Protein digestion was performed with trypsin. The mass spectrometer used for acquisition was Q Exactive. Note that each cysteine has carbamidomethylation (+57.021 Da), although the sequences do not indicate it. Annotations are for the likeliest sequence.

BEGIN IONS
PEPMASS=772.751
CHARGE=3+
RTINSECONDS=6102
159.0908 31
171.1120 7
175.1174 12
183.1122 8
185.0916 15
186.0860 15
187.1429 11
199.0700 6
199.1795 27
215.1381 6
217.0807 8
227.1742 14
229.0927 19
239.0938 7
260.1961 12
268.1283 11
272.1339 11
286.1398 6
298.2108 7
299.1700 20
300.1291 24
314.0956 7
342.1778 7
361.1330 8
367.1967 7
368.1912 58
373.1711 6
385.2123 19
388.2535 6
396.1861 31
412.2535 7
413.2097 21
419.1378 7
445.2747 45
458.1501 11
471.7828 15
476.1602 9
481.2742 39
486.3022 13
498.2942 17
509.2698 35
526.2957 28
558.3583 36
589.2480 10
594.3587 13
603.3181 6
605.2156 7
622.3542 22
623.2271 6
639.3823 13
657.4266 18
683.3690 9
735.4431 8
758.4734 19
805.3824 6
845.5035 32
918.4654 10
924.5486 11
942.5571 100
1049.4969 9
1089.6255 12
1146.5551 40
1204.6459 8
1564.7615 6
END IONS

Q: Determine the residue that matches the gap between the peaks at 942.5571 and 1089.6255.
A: The gap is 147.0684, which matches phenylalanine (F), residue mass 147.0684.

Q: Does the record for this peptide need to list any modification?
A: The answer is no.

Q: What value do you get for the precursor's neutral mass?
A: Neutral mass = 3 × (m/z − 1.00728) = 2315.231 Da.

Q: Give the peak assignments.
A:
mz,ion
260.1961,y2 +IK
388.2535,y3 +Q
445.2747,y4 +G
558.3583,y5 +L
657.4266,y6 +V
758.4734,y7 +T
845.5035,y8 +S
942.5571,y9 +P
471.7828,y9²⁺
1089.6255,y10 +F
1204.6459,y11 +D
229.0927,b3 +GGN
300.1291,b4 +A
413.2097,b5 +L
526.2957,b6 +L
639.3823,b7 +I
924.5486,y9-H2O
396.1861,b5-NH3
509.2698,b6-NH3
622.3542,b7-NH3
735.4431,b8-NH3
272.1339,a4
171.1120,IG internal
185.0916,PS internal
186.0860,NA internal
199.0700,DT-H2O internal
199.1795,LL-CO internal
217.0807,DT internal
227.1742,LL internal
268.1283,PST-H2O internal
286.1398,PST internal
298.2108,ALL internal
299.1700,NAL internal
361.1330,GSDT internal
373.1711,IGSD internal
412.2535,NALL internal
419.1378,SDTD internal

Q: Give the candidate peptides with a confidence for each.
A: GGNALLIIGSDTDFPSTVLGQIK
Confidence: 0.99

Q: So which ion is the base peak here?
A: Assignment for m/z 942.5571: y9, i.e. the last 9 residues (PSTVLGQIK), charge 1+.

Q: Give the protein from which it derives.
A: D-3-phosphoglycerate dehydrogenase (serA, A0A0K2GHQ9), residues 495 to 517.

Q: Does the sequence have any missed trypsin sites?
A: No, none.

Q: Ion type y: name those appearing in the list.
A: y2, y3, y4, y5, y6, y7, y8, y9, y10 and y11.